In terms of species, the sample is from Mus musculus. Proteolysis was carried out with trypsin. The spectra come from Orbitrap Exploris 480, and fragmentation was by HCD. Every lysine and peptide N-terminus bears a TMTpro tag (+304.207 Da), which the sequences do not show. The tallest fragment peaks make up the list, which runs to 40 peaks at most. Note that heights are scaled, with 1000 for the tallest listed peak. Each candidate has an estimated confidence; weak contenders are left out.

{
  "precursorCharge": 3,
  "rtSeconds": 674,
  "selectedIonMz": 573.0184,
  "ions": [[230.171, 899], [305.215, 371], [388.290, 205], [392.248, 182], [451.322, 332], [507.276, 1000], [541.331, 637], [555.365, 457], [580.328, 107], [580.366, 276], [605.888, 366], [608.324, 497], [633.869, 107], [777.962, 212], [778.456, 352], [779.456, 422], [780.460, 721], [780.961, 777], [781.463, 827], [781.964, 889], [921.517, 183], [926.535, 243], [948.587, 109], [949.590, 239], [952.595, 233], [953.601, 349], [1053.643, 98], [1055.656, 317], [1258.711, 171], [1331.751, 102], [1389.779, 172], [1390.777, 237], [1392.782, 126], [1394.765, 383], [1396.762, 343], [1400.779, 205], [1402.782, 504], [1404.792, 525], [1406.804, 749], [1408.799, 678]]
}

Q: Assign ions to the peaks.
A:
tag ion: 305.215
b1: 392.248
y1: 451.322
b2: 507.276
y4^2+: 555.365
a3: 580.328
y2: 580.366
y5^2+: 605.888
b3: 608.324
b6^2+: 633.869

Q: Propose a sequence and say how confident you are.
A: SDTPKEK
Chance of being right: 98%
Other contenders: none found

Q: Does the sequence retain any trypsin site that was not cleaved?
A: 1: after K5.

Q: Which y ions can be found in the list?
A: y1, y2, y4 and y5.

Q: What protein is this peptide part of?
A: Signal recognition particle receptor subunit alpha (Srpra, Q9DBG7), residues 233 to 239.

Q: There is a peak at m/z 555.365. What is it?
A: The identity of the m/z 555.365 peak is y4^2+: the last 4 residues (PKEK), charge 2+.